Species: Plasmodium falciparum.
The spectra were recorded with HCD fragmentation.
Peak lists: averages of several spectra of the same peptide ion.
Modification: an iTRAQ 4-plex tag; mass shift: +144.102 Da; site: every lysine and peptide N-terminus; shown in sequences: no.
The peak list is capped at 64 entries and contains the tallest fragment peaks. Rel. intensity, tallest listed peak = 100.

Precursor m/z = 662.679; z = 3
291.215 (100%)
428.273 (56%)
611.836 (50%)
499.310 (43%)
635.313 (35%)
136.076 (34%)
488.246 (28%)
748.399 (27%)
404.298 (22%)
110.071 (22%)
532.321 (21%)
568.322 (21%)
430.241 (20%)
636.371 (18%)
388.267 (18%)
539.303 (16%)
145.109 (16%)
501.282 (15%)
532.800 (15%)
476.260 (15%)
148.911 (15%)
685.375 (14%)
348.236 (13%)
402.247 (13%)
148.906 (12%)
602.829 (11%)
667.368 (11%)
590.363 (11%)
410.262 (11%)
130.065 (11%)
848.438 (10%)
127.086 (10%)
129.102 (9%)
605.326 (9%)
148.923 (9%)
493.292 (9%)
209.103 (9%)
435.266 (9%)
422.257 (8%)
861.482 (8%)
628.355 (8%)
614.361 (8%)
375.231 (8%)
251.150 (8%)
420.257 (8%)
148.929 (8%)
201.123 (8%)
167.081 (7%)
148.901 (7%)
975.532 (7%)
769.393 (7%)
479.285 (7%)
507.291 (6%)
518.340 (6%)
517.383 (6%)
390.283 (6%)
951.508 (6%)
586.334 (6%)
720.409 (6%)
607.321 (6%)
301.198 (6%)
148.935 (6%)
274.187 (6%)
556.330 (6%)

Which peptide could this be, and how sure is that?
* DLDFLLNYYEQHK 99%

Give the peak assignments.
110.071: immonium H | 136.076: immonium Y | 145.109: tag ion | 274.187: y1-NH3 | 291.215: y1 | 410.262: y2-H2O | 428.273: y2 | 488.246: b3 | 539.303: y3-NH3 | 556.330: y3 | 607.321: a4 | 635.313: b4 | 667.368: y4-H2O | 685.375: y4 | 720.409: a5 | 748.399: b5 | 848.438: y5 | 861.482: b6 | 975.532: b7

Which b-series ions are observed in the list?
b3, b4, b5, b6 and b7.

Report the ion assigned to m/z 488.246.
m/z 488.246 = b3; the first 3 residues (DLD), charge 1+.